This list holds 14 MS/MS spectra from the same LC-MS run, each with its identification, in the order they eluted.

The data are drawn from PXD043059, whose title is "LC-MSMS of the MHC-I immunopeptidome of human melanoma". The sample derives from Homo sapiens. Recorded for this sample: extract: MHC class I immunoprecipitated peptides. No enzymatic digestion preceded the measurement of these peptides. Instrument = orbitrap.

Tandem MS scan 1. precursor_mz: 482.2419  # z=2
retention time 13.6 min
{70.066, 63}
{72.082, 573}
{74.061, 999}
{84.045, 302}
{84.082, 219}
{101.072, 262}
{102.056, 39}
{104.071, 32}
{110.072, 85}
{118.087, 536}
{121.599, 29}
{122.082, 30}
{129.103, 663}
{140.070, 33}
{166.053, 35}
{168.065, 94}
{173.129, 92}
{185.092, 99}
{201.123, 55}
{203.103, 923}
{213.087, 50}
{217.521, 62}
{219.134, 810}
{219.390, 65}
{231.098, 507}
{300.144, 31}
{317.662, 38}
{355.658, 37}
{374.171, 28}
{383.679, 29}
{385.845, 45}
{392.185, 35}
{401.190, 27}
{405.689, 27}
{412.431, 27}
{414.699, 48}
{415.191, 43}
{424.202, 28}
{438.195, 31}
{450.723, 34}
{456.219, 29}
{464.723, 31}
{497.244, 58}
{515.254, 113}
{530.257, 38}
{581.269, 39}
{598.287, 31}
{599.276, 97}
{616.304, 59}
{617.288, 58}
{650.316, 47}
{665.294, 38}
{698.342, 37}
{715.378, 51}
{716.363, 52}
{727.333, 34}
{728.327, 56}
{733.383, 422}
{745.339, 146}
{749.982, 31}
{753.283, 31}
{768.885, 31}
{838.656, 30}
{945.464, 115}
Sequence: TEKNGSQTV - 99%
Monoisotopic mass: 962.4669 Da
Ions assigned:
| m/z | ion |
|---|---|
| 72.082 | V immonium |
| 74.061 | a(1) |
| 84.045 | E-H2O immonium |
| 84.082 | K-NH3 immonium |
| 101.072 | Q immonium |
| 102.056 | E immonium |
| 118.087 | y(1) |
| 201.123 | y(2)-H2O |
| 203.103 | a(2) |
| 213.087 | b(2)-H2O |
| 219.134 | y(2) |
| 231.098 | b(2) |
| 300.144 | b(6)-H2O++ |
| 414.699 | b(8)-H2O++ |
| 415.191 | b(8)-NH3++ |
| 530.257 | b(5) |
| 599.276 | b(6)-H2O |
| 617.288 | b(6) |
| 715.378 | y(7)-H2O |
| 716.363 | y(7)-NH3 |
| 727.333 | b(7)-H2O |
| 728.327 | b(7)-NH3 |
| 733.383 | y(7) |

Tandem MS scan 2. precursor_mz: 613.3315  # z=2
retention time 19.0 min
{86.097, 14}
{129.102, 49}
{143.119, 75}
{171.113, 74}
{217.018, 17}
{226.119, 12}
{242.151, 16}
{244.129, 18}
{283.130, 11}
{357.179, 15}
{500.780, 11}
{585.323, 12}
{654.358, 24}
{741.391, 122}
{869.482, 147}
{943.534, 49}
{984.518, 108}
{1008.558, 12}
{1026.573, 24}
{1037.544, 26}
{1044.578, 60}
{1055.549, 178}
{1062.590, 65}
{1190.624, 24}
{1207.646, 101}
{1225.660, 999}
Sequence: GLADKSSRKTY - 99%
Monoisotopic mass: 1224.6463 Da
Ions assigned:
| m/z | ion |
|---|---|
| 86.097 | L/I immonium |
| 143.119 | a(2) |
| 171.113 | b(2) |
| 242.151 | b(3) |
| 244.129 | internal-DK |
| 283.130 | y(2) |
| 357.179 | b(4) |
| 654.358 | y(5) |
| 741.391 | y(6) |
| 869.482 | y(7) |
| 943.534 | b(9) |
| 984.518 | y(8) |
| 1026.573 | b(10)-H2O |
| 1037.544 | y(9)-H2O |
| 1044.578 | b(10) |
| 1055.549 | y(9) |
| 1225.660 | prec |

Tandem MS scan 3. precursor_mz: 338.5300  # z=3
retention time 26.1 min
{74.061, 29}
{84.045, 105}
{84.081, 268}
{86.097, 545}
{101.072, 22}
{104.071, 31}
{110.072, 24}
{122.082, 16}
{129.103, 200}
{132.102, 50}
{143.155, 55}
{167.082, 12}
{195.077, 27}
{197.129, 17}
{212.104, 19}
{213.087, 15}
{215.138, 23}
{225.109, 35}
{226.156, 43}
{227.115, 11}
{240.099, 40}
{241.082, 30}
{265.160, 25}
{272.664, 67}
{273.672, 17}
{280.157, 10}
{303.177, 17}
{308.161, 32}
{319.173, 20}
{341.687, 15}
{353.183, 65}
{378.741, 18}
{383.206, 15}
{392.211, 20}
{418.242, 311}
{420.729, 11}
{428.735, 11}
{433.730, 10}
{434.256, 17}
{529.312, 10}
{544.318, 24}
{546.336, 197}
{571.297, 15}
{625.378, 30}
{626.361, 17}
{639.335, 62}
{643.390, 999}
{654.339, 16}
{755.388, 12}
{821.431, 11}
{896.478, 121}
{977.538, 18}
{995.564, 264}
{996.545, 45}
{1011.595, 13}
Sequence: QEIPKSRGV - 99%
Monoisotopic mass: 1012.5665 Da
Ions assigned:
| m/z | ion |
|---|---|
| 84.045 | E-H2O immonium |
| 84.081 | K-NH3 immonium |
| 86.097 | L/I immonium |
| 101.072 | a(1) |
| 226.156 | internal-PK |
| 240.099 | b(2)-H2O |
| 241.082 | b(2)-NH3 |
| 265.160 | y(5)-NH3++ |
| 273.672 | y(5)++ |
| 353.183 | b(3)-H2O |
| 378.741 | y(7)++ |
| 418.242 | y(4) |
| 434.256 | y(8)-H2O++ |
| 529.312 | y(5)-NH3 |
| 546.336 | y(5) |
| 625.378 | y(6)-H2O |
| 626.361 | y(6)-NH3 |
| 643.390 | y(6) |

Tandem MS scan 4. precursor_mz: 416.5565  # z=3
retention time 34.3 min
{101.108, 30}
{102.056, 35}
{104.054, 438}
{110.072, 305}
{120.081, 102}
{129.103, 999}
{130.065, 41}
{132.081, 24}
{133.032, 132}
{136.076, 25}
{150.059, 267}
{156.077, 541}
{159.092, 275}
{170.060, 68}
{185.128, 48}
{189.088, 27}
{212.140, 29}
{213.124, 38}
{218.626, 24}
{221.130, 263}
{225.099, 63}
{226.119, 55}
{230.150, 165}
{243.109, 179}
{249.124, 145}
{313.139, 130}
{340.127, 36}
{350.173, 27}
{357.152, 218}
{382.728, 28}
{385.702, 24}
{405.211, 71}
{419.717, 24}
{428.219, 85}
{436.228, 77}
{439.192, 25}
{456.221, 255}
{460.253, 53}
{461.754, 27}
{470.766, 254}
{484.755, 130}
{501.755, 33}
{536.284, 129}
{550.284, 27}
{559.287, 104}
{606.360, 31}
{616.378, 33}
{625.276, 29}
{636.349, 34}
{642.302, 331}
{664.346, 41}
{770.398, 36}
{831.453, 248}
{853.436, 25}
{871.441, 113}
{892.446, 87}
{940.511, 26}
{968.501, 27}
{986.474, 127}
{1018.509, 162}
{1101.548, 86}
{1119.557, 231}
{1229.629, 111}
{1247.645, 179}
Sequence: KTFTKWVNSH - 99%
Monoisotopic mass: 1246.6459 Da
Ions assigned:
| m/z | ion |
|---|---|
| 101.108 | a(1) |
| 110.072 | H immonium |
| 120.081 | F immonium |
| 156.077 | y(1) |
| 159.092 | W immonium |
| 212.140 | b(2)-H2O |
| 213.124 | b(2)-NH3 |
| 221.130 | internal-TF-CO |
| 225.099 | y(2)-H2O |
| 230.150 | b(2) |
| 243.109 | y(2) |
| 249.124 | internal-TF |
| 313.139 | y(5)-NH3++ |
| 340.127 | y(3)-NH3 |
| 350.173 | internal-TFT |
| 357.152 | y(3) |
| 385.702 | y(6)++ |
| 436.228 | y(7)++ |
| 439.192 | y(4)-NH3 |
| 456.221 | y(4) |
| 460.253 | b(4)-H2O |
| 606.360 | b(5) |
| 625.276 | y(5)-NH3 |
| 642.302 | y(5) |
| 770.398 | y(6) |
| 853.436 | y(7)-H2O |
| 871.441 | y(7) |
| 1018.509 | y(8) |
| 1101.548 | y(9)-H2O |
| 1119.557 | y(9) |

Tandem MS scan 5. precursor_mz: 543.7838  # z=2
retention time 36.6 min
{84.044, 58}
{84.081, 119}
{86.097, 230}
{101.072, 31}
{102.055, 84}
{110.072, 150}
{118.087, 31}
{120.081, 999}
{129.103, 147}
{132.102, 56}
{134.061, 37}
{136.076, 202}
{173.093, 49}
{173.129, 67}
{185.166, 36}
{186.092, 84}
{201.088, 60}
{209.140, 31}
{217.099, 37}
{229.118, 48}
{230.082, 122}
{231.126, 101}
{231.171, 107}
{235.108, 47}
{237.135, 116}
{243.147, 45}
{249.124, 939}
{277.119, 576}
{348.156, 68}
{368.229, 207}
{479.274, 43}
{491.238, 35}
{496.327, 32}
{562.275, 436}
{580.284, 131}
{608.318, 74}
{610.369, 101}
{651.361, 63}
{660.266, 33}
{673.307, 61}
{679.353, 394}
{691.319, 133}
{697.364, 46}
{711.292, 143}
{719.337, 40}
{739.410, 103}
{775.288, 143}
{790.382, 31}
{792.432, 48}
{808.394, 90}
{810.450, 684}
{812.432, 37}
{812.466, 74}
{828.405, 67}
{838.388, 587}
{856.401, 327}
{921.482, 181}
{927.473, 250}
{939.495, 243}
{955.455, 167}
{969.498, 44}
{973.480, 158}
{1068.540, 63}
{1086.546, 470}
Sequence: FEAENKHVI - 99%
Monoisotopic mass: 1085.5506 Da
Ions assigned:
| m/z | ion |
|---|---|
| 84.044 | E-H2O immonium |
| 84.081 | K-NH3 immonium |
| 86.097 | L/I immonium |
| 102.055 | E immonium |
| 110.072 | H immonium |
| 120.081 | F immonium |
| 132.102 | y(1) |
| 173.093 | internal-EA-CO |
| 201.088 | internal-EA |
| 209.140 | internal-HV-CO |
| 231.171 | y(2) |
| 237.135 | internal-HV |
| 243.147 | internal-NK |
| 249.124 | a(2) |
| 277.119 | b(2) |
| 348.156 | b(3) |
| 368.229 | y(3) |
| 479.274 | internal-NKHV |
| 496.327 | y(4) |
| 610.369 | y(5) |
| 719.337 | b(6) |
| 739.410 | y(6) |
| 792.432 | y(7)-H2O |
| 810.450 | y(7) |
| 828.405 | a(7) |
| 838.388 | b(7)-H2O |
| 856.401 | b(7) |
| 921.482 | y(8)-H2O |
| 939.495 | y(8) |

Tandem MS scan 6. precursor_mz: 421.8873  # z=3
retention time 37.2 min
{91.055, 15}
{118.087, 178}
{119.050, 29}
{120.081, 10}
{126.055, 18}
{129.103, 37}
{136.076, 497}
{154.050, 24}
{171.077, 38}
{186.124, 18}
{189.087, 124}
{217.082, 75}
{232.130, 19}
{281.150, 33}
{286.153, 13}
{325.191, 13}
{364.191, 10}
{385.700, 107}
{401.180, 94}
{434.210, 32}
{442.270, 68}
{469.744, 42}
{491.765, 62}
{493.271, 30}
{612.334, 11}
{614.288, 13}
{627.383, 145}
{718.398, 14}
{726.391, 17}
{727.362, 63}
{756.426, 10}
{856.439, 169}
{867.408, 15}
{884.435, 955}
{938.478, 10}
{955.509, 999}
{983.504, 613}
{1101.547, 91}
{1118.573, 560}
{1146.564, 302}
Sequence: REDVNRNVYV - 99%
Monoisotopic mass: 1262.6367 Da
Ions assigned:
| m/z | ion |
|---|---|
| 118.087 | y(1) |
| 136.076 | Y immonium |
| 281.150 | y(2) |
| 286.153 | b(2) |
| 385.700 | b(6)++ |
| 401.180 | b(3) |
| 434.210 | b(7)-NH3++ |
| 614.288 | b(5) |
| 856.439 | a(7) |
| 867.408 | b(7)-NH3 |
| 884.435 | b(7) |
| 955.509 | a(8) |
| 983.504 | b(8) |
| 1118.573 | a(9) |
| 1146.564 | b(9) |
Another precursor seems to contribute: SEGKPLNV, 2+, precursor 422.23. Ions: b(2) 217.082, y(2) 232.130, y(4) 442.270, b(6) 612.334, y(6) 627.383, y(7) 756.426

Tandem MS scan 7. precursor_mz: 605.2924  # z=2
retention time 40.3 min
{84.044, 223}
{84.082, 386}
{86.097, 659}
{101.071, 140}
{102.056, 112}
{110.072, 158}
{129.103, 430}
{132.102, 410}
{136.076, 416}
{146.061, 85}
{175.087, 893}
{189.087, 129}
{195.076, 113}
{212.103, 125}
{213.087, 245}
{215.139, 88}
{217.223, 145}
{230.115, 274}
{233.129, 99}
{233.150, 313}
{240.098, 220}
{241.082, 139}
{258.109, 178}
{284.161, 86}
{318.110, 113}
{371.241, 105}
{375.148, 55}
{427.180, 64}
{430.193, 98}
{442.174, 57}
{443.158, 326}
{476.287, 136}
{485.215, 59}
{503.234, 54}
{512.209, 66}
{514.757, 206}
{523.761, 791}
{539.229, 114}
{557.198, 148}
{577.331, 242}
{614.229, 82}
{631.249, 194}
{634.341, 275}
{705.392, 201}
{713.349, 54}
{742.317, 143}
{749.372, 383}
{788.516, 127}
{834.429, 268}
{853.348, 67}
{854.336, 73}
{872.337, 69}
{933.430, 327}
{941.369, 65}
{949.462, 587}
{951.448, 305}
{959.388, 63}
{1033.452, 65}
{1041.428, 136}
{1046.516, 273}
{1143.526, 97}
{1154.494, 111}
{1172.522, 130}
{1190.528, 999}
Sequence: YPDEQTSRTL - 99%
Monoisotopic mass: 1208.5673 Da
Ions assigned:
| m/z | ion |
|---|---|
| 84.044 | E-H2O immonium |
| 86.097 | L/I immonium |
| 101.071 | Q immonium |
| 102.056 | E immonium |
| 132.102 | y(1) |
| 136.076 | Y immonium |
| 215.139 | y(2)-H2O |
| 233.129 | a(2) |
| 233.150 | y(2) |
| 371.241 | y(3)-H2O |
| 476.287 | y(4) |
| 514.757 | y(9)-H2O++ |
| 523.761 | y(9)++ |
| 577.331 | y(5) |
| 705.392 | y(6) |
| 834.429 | y(7) |
| 949.462 | y(8) |
| 1046.516 | y(9) |

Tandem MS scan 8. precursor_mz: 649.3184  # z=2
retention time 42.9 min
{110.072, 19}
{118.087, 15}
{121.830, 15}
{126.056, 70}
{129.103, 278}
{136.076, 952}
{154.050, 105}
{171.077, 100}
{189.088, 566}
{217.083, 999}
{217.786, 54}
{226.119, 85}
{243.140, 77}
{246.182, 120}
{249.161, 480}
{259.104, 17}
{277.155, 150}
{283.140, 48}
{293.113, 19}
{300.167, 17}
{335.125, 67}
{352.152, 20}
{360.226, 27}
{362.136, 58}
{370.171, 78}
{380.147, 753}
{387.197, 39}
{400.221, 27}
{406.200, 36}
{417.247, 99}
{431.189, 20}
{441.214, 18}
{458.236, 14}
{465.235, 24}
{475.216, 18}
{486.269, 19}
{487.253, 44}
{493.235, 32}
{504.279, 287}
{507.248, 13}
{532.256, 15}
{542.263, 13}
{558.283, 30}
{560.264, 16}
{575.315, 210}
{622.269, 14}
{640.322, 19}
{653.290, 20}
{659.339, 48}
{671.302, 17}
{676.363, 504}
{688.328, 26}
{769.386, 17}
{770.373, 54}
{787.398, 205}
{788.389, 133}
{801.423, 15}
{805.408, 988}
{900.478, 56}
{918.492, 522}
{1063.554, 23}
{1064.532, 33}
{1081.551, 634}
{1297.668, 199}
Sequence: SEYIETASGNKV - 99%
Monoisotopic mass: 1296.6198 Da
Ions assigned:
| m/z | ion |
|---|---|
| 118.087 | y(1) |
| 136.076 | Y immonium |
| 189.088 | a(2) |
| 217.083 | b(2) |
| 246.182 | y(2) |
| 249.161 | internal-YI-CO |
| 259.104 | internal-SGN |
| 277.155 | internal-YI |
| 293.113 | internal-EY |
| 300.167 | internal-GNK |
| 352.152 | a(3) |
| 360.226 | y(3) |
| 362.136 | b(3)-H2O |
| 380.147 | b(3) |
| 387.197 | internal-SGNK |
| 400.221 | y(4)-NH3 |
| 406.200 | internal-EYI |
| 417.247 | y(4) |
| 465.235 | a(4) |
| 475.216 | b(4)-H2O |
| 486.269 | y(5)-H2O |
| 487.253 | y(5)-NH3 |
| 493.235 | b(4) |
| 504.279 | y(5) |
| 507.248 | internal-YIET |
| 575.315 | y(6) |
| 622.269 | b(5) |
| 659.339 | y(7)-NH3 |
| 676.363 | y(7) |
| 787.398 | y(8)-H2O |
| 805.408 | y(8) |
| 900.478 | y(9)-H2O |
| 918.492 | y(9) |
| 1063.554 | y(10)-H2O |
| 1064.532 | y(10)-NH3 |
| 1081.551 | y(10) |

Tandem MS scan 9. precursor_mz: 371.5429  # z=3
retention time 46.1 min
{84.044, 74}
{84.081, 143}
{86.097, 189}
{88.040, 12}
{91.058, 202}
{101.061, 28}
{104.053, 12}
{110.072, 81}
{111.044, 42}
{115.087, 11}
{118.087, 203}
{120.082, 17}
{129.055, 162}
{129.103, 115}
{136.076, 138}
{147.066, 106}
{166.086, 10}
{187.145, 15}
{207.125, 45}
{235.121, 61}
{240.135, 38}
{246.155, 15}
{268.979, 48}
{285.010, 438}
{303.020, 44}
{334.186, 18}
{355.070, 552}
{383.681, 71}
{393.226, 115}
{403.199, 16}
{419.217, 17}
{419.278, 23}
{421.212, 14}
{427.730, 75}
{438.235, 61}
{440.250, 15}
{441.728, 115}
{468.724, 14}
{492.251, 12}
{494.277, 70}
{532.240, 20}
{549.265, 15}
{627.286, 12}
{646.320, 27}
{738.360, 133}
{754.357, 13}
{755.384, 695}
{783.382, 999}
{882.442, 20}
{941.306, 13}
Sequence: KEYQPHVIV - 99%
Monoisotopic mass: 1111.6026 Da
Ions assigned:
| m/z | ion |
|---|---|
| 84.044 | E-H2O immonium |
| 84.081 | K-NH3 immonium |
| 86.097 | L/I immonium |
| 110.072 | H immonium |
| 118.087 | y(1) |
| 136.076 | Y immonium |
| 240.135 | b(2)-H2O |
| 334.186 | internal-PHV |
| 383.681 | b(6)-NH3++ |
| 403.199 | b(3)-H2O |
| 421.212 | b(3) |
| 441.728 | b(7)++ |
| 532.240 | b(4)-NH3 |
| 549.265 | b(4) |
| 646.320 | b(5) |
| 755.384 | a(6) |
| 783.382 | b(6) |
| 882.442 | b(7) |

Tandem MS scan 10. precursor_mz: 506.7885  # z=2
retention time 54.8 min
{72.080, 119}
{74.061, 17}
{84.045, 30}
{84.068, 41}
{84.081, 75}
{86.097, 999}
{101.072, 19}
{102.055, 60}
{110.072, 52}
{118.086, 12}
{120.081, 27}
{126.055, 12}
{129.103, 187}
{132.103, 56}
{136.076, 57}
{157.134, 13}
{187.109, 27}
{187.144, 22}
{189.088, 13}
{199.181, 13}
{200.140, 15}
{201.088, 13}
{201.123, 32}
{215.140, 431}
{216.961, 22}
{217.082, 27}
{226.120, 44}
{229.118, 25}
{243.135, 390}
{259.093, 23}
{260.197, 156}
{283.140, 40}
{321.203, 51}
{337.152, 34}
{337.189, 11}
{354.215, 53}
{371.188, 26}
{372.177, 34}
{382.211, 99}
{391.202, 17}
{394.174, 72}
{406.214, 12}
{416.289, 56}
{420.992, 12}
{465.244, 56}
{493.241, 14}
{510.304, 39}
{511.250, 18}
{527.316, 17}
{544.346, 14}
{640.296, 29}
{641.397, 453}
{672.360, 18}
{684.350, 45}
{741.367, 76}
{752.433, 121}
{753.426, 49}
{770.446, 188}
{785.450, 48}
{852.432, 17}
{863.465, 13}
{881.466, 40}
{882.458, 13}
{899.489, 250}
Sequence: IEEPQGVKI - 99%
Monoisotopic mass: 1011.5601 Da
Ions assigned:
| m/z | ion |
|---|---|
| 72.080 | V immonium |
| 84.045 | E-H2O immonium |
| 84.081 | K-NH3 immonium |
| 86.097 | L/I immonium |
| 101.072 | Q immonium |
| 102.055 | E immonium |
| 132.103 | y(1) |
| 215.140 | a(2) |
| 226.120 | internal-PQ |
| 243.135 | b(2) |
| 259.093 | internal-EE |
| 260.197 | y(2) |
| 283.140 | internal-PQG |
| 321.203 | y(6)++ |
| 372.177 | b(3) |
| 382.211 | internal-PQGV |
| 416.289 | y(4) |
| 510.304 | internal-PQGVK |
| 527.316 | y(5)-NH3 |
| 544.346 | y(5) |
| 641.397 | y(6) |
| 752.433 | y(7)-H2O |
| 753.426 | y(7)-NH3 |
| 770.446 | y(7) |
| 863.465 | b(8)-H2O |
| 881.466 | b(8) |
| 882.458 | y(8)-NH3 |
| 899.489 | y(8) |

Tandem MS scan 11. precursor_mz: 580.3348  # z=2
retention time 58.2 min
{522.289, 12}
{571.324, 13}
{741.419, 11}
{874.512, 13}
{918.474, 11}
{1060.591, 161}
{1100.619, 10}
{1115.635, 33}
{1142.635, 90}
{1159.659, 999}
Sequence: REWLRVTTV - 90%
Monoisotopic mass: 1158.6509 Da
Ions assigned:
| m/z | ion |
|---|---|
| 571.324 | prec-H2O++ |
| 741.419 | b(5) |
| 874.512 | y(7) |
| 1159.659 | prec |

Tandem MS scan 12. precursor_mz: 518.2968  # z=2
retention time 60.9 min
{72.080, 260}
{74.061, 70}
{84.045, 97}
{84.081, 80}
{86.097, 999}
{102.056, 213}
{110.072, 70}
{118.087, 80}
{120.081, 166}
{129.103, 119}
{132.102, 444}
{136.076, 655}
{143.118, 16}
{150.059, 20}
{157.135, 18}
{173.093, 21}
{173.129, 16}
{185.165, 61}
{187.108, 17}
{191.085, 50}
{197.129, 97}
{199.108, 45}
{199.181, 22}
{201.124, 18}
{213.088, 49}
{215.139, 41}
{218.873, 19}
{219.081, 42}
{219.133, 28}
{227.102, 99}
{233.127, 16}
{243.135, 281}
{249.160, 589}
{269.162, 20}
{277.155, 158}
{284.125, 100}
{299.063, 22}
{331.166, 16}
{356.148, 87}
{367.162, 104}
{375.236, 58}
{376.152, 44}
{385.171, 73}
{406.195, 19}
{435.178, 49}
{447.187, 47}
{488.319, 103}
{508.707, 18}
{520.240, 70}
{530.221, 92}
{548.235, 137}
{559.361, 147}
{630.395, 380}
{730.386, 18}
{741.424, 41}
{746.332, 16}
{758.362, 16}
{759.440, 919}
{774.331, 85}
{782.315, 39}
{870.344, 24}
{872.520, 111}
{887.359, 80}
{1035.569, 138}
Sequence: YLEAAIRTV - 99%
Monoisotopic mass: 1034.5760 Da
Ions assigned:
| m/z | ion |
|---|---|
| 72.080 | V immonium |
| 74.061 | T immonium |
| 84.045 | E-H2O immonium |
| 86.097 | L/I immonium |
| 102.056 | E immonium |
| 118.087 | y(1) |
| 136.076 | Y immonium |
| 201.124 | y(2)-H2O |
| 215.139 | internal-LE-CO |
| 219.133 | y(2) |
| 243.135 | internal-LE |
| 249.160 | a(2) |
| 277.155 | b(2) |
| 375.236 | y(3) |
| 406.195 | b(3) |
| 488.319 | y(4) |
| 559.361 | y(5) |
| 630.395 | y(6) |
| 741.424 | y(7)-H2O |
| 759.440 | y(7) |
| 872.520 | y(8) |

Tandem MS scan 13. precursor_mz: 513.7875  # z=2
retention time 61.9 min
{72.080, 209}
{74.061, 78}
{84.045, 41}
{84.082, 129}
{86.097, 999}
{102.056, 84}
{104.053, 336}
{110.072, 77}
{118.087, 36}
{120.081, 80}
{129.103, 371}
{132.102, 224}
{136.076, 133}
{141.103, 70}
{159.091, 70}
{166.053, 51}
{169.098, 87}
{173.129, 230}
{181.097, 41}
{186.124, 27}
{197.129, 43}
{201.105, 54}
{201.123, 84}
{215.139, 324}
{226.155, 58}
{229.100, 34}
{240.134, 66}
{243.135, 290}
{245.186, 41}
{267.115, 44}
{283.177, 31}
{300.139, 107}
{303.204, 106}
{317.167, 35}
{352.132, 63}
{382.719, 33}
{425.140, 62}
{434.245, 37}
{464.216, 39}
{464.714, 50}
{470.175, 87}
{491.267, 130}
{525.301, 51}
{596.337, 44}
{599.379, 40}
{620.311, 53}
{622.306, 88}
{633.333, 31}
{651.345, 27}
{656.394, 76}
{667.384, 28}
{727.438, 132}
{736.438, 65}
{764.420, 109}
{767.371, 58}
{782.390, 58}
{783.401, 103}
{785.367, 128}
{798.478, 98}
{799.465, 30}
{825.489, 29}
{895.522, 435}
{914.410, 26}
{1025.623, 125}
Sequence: MPAAGPKELL - 99%
Monoisotopic mass: 1025.5580 Da
Ions assigned:
| m/z | ion |
|---|---|
| 84.045 | E-H2O immonium |
| 84.082 | K-NH3 immonium |
| 86.097 | L/I immonium |
| 102.056 | E immonium |
| 104.053 | M immonium |
| 132.102 | y(1) |
| 201.105 | a(2) |
| 229.100 | b(2) |
| 240.134 | internal-PAA |
| 245.186 | y(2) |
| 283.177 | internal-GPK |
| 300.139 | b(3) |
| 599.379 | y(5) |
| 656.394 | y(6) |
| 727.438 | y(7) |
| 782.390 | b(8) |
| 798.478 | y(8) |
| 895.522 | y(9) |

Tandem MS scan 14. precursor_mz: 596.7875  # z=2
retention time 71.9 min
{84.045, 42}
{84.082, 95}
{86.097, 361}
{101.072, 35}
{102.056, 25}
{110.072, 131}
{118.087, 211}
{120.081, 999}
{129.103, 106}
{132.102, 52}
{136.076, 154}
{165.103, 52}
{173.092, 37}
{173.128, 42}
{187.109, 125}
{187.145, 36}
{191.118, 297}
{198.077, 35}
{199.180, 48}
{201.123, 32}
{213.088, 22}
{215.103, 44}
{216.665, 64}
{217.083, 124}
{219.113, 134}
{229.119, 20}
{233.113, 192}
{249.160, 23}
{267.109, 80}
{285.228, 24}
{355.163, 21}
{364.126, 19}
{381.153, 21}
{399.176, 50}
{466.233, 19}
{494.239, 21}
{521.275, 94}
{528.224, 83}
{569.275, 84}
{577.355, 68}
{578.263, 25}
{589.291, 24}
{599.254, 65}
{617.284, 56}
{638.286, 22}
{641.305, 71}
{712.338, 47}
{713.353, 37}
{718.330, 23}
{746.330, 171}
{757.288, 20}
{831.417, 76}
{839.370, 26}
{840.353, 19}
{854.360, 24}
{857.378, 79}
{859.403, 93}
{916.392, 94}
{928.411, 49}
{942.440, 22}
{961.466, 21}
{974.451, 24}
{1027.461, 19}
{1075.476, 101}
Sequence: FAFNHELTDV - 99%
Monoisotopic mass: 1191.5560 Da
Ions assigned:
| m/z | ion |
|---|---|
| 84.045 | E-H2O immonium |
| 86.097 | L/I immonium |
| 102.056 | E immonium |
| 110.072 | H immonium |
| 118.087 | y(1) |
| 120.081 | F immonium |
| 191.118 | a(2) |
| 215.103 | y(2)-H2O |
| 217.083 | internal-TD |
| 219.113 | b(2) |
| 233.113 | y(2) |
| 267.109 | internal-HE |
| 381.153 | internal-NHE |
| 399.176 | internal-FNH |
| 494.239 | internal-NHEL |
| 528.224 | internal-FNHE |
| 589.291 | a(5) |
| 617.284 | b(5) |
| 713.353 | y(6) |
| 718.330 | a(6) |
| 746.330 | b(6) |
| 831.417 | a(7) |
| 859.403 | b(7) |
| 942.440 | b(8)-H2O |
| 974.451 | y(8) |
| 1075.476 | b(9) |